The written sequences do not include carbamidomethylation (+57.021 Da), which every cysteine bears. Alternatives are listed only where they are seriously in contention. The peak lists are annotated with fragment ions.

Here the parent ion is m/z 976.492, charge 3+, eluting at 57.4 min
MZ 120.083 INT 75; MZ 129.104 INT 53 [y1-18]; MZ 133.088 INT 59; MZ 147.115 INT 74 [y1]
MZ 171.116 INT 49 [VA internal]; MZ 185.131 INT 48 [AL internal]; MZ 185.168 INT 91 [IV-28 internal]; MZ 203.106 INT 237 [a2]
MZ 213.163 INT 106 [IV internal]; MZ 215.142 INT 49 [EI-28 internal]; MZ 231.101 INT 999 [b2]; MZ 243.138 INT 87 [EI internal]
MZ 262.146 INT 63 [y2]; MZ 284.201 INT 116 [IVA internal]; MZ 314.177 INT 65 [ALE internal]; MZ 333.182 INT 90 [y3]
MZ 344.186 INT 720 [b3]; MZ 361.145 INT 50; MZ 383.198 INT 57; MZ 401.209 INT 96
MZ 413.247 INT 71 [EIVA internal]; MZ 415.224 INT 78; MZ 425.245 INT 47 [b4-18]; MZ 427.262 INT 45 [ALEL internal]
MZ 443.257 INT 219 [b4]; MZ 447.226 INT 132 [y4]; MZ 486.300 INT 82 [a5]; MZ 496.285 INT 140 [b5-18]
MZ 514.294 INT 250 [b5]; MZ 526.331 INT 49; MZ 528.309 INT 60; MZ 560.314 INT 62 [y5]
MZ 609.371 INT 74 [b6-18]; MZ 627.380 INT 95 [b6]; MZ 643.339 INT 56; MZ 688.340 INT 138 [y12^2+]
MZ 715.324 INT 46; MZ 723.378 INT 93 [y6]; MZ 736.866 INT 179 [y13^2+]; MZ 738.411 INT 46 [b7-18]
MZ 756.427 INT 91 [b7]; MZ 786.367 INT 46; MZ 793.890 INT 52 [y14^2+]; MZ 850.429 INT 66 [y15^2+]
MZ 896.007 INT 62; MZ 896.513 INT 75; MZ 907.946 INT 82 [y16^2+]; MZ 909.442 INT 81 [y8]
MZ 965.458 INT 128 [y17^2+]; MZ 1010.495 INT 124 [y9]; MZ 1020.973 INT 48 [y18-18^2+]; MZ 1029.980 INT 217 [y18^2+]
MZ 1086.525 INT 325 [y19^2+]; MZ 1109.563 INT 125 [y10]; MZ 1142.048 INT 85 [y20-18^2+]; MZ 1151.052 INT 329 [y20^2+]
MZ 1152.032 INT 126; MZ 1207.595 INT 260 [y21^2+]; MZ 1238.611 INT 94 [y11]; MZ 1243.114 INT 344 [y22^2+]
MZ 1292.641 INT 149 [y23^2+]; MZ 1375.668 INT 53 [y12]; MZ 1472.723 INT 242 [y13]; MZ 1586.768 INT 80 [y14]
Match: TEIVALELEDDINPHEVTGEYLNADK
Confidence: very high
Matched intensity: 89% | Backbone bonds with an ion: 23 of 25 | Species: Brochothrix thermosphacta | Order taken from the database: T1-E2, G19-E20

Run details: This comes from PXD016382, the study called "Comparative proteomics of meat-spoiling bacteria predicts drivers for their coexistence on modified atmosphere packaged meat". Sample details: material: bacterial cells; medium: meat simulation medium; time: exponential growth phase. Peptides were produced with trypsin as the protease. Spectra were acquired by HCD fragmentation; the instrument was Q Exactive HF-X.